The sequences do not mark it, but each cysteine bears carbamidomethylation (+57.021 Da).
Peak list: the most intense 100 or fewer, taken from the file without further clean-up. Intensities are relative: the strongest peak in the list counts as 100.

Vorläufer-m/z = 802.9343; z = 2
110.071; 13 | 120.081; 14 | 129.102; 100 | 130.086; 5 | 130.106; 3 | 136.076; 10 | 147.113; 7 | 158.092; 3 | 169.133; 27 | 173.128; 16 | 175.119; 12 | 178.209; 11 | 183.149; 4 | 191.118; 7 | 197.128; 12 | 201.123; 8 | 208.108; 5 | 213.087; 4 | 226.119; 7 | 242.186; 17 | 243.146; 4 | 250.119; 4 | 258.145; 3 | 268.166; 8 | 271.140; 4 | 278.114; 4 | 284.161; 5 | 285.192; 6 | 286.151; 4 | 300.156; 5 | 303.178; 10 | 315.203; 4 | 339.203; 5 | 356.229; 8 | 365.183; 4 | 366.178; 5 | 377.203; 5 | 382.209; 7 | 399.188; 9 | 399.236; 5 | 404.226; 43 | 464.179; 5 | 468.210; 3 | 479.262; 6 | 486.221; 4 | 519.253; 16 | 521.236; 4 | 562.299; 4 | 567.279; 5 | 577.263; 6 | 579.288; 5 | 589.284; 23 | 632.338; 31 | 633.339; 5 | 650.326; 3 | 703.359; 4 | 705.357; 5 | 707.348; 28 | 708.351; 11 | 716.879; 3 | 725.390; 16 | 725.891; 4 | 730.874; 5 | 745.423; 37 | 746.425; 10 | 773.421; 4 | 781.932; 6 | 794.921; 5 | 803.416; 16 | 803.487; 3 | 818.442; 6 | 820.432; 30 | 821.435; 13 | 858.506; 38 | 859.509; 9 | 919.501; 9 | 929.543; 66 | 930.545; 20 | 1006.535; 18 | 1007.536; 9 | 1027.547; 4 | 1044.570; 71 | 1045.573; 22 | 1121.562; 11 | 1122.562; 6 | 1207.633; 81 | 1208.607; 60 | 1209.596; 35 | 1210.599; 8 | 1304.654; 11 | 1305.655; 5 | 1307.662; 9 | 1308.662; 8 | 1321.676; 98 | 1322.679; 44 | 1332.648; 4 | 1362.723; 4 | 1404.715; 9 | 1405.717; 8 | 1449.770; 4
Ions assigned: 175.12 [y1 +R], 303.18 [y3 +AG], 404.23 [y4 +T], 519.25 [y5 +D], 632.34 [y6 +I], 745.42 [y7 +I], 858.51 [y8 +L], 929.54 [y9 +A], 1044.57 [y10 +D], 1207.63 [y11 +Y], 1321.68 [y12 +N], 1449.77 [y13 +K], 725.39 [y13(2+)], 158.09 [y1-17], 286.15 [y3-17], 1027.55 [y10-17], 1304.65 [y12-17], 716.88 [y13-17(2+)], 243.15 [internal KN], 250.12 [internal NY-28], 278.11 [internal NY], 300.16 [internal DAL], 464.18 [internal NYDA], 521.24 [internal KNYD], 136.08 [imm Y], 633.34 [y6+i], 725.89 [y13(2+)+i], 746.43 [y7+i], 859.51 [y8+i], 930.55 [y9+i], 1045.57 [y10+i], 1305.66 [y12-17+i], 1322.68 [y12+i]
Peptide: (+42.01)-LKNYDALIIDTAGR
Confidence: 0.99
Modified residues: acetylation on the N-terminus
Chemical formula: C71H117N19O23
Backbone bonds with an ion: 12 of 13
Neutral mass: 1603.854 Da

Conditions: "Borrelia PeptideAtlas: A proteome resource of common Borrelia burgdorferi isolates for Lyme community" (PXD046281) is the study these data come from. In terms of species, the sample is from Borreliella burgdorferi. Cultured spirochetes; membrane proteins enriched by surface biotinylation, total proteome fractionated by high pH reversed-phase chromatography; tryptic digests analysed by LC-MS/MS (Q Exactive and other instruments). The sample: run type: fraction series; strain: B31-5A4; extract: total proteome, high pH reversed-phase fractionation; fraction: fraction 3.